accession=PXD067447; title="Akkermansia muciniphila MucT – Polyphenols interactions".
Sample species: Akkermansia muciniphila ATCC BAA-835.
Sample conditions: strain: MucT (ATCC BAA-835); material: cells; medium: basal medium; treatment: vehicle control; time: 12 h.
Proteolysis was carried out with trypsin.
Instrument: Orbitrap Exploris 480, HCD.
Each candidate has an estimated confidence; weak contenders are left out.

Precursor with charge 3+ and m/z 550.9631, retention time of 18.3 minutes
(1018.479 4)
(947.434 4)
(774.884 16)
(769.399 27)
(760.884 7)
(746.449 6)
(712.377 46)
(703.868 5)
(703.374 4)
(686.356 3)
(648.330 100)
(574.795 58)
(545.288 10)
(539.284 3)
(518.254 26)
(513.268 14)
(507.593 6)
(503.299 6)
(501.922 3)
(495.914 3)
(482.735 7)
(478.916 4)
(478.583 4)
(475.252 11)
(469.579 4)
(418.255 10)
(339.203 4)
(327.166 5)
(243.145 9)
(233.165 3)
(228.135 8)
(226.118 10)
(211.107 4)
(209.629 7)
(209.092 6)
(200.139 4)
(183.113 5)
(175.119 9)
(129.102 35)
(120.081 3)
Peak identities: 175.119 y1 +R, 418.255 y3 +SR, 209.629 y3(2+), 482.735 y8(2+), 518.254 y9(2+) +A, 574.795 y10(2+) +L, 648.330 y11(2+) +F, 712.377 y12(2+) +K, 475.252 y12(3+), 769.399 y13(2+) +N, 513.268 y13(3+), 228.135 b2 +IN, 503.299 b4 +KF, 686.356 y6-NH3, 947.434 y8-NH3, 1018.479 y9-NH3, 703.868 y12-NH3(2+), 760.884 y13-NH3(2+), 211.107 b2-NH3, 339.203 b3-NH3, 243.145 b4-H2O(2+), 200.139 a2, 545.288 prec-NH3(3+), 120.081 imm(F)
Call: INKFLASC[Propionamide]GIDSRR, 0.75
Measured neutral mass: 1649.867 Da